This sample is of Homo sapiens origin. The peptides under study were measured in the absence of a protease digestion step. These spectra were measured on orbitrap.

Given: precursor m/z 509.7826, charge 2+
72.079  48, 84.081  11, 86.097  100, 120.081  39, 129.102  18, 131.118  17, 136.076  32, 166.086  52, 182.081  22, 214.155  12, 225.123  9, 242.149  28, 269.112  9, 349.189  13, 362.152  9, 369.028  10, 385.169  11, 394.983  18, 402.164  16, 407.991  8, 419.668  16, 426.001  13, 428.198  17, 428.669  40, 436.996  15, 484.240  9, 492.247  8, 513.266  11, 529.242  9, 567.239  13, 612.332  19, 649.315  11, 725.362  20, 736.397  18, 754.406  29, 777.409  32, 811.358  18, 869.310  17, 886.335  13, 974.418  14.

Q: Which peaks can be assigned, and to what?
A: {"166.086": "y1", "649.315": "y6", "777.409": "y7", "242.149": "b2", "754.406": "b7", "225.123": "b2-NH3", "736.397": "b7-H2O", "214.155": "a2", "385.169": "internal PGET", "484.240": "internal PGETV", "72.079": "V immonium", "84.081": "K-NH3 immonium", "86.097": "L/I immonium", "120.081": "F immonium"}

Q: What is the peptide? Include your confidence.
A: LQKPGETVF (confident, 98%)

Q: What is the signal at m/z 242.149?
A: The peak at m/z 242.149 belongs to b2, i.e. the first 2 residues (LQ), charge 1+.

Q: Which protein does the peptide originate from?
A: Bifunctional arginine demethylase and lysyl-hydroxylase JMJD6 (JMJD6, Q6NYC1), residues 258 to 266.